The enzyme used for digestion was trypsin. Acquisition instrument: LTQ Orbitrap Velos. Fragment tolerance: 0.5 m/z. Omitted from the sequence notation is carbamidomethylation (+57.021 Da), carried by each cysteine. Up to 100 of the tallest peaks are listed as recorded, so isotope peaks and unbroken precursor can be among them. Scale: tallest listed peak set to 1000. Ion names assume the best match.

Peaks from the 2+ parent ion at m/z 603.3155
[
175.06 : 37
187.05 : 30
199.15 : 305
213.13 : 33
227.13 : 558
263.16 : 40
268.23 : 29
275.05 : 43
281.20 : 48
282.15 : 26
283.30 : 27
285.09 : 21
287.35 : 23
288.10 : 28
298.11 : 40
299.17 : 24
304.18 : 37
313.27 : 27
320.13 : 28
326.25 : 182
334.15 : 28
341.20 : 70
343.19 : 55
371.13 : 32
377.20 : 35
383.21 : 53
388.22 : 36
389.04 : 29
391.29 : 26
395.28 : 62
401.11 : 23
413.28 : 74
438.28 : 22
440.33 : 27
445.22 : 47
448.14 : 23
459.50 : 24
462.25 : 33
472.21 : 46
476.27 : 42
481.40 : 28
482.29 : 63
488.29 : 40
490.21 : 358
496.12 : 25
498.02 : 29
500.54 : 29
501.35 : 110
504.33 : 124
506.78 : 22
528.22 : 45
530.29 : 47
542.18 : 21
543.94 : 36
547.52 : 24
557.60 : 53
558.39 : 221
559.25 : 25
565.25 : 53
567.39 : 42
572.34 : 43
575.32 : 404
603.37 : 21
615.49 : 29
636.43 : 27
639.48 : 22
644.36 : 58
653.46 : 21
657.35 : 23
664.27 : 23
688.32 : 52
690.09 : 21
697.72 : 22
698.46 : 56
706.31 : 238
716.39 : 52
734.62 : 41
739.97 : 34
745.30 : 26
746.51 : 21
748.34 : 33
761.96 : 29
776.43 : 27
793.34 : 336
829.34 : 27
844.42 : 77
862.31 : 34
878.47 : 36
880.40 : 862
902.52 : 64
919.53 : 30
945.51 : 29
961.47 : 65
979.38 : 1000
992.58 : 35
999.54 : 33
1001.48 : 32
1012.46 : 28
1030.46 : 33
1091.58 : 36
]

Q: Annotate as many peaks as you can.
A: y8 at 979.38; y7 at 880.40; b2 at 227.13; y3 at 490.21; y6 at 793.34; a2 at 199.15; y5 at 706.31; b3 at 326.25; b4 at 413.28; y8-H2O at 961.47; b8 at 902.52; b5-H2O at 482.29; b4-H2O at 395.28; b7-H2O at 698.46; b7 at 716.39; y1 at 175.06; y2 at 304.18

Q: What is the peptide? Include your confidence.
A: LLVSSDTWER
Chance of being right: 99%